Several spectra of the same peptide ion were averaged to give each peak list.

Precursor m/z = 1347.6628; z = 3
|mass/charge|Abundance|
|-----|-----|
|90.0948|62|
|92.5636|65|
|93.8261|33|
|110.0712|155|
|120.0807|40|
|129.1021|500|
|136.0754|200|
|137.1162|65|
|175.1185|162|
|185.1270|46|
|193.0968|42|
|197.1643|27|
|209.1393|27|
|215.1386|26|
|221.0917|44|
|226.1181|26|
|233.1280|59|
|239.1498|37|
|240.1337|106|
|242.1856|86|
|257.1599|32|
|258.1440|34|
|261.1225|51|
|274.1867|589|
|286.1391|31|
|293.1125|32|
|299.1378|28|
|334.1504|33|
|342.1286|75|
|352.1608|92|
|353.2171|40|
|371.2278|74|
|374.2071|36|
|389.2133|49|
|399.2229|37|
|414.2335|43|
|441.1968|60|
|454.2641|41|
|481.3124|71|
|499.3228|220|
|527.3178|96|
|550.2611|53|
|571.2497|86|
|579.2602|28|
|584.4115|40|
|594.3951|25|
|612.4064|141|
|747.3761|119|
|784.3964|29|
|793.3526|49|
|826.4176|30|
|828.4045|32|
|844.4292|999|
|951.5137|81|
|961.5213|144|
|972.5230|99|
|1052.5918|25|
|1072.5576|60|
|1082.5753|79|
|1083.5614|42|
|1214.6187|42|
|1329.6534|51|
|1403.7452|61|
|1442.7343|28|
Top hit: LKKEIPDEVHVDPYLCTYYYEIN[Deamidated]NQKPPFNDVR
Estimated confidence: 75%
Other candidates: LKKEIPDEVHVDPYLCTYYYEINN[Deamidated]QKPPFNDVR (confidence 10%)
The fragments leave the site open.
Protein match: Periplasmic oligopeptide-binding protein OppA (oppA, P23843)
Residues: 282-314
Interpreted peaks for the leading candidate: 110.0712 imm H, 120.0807 imm F, 136.0754 imm Y, 175.1185 y1+, 233.1280 PY-CO internal, 240.1337 KE-H2O internal, 242.1856 b2+, 257.1599 y2-NH3+, 258.1440 KE internal, 261.1225 PY internal, 274.1867 y2+, 293.1125 YE internal, 342.1286 PDE internal, 352.1608 HVD internal, 353.2171 KEI-H2O internal, 371.2278 KEI internal, 374.2071 PYL internal, 389.2133 y3+, 441.1968 PDEV internal, 481.3124 b4-H2O+, 499.3228 b4+, 571.2497 PPFND internal, 584.4115 a5+, 594.3951 b5-H2O+, 612.4064 b5+, 747.3761 y6+, 826.4176 y7-H2O+, 844.4292 y7+, 972.5230 y8+, 1052.5918 b9+, 1082.5753 y9-H2O+, 1083.5614 y9-NH3+, 1214.6187 y10+, 1329.6534 y11+, 1403.7452 b12+, 1442.7343 y12+

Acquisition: This sample is of Escherichia coli origin. These are HCD spectra.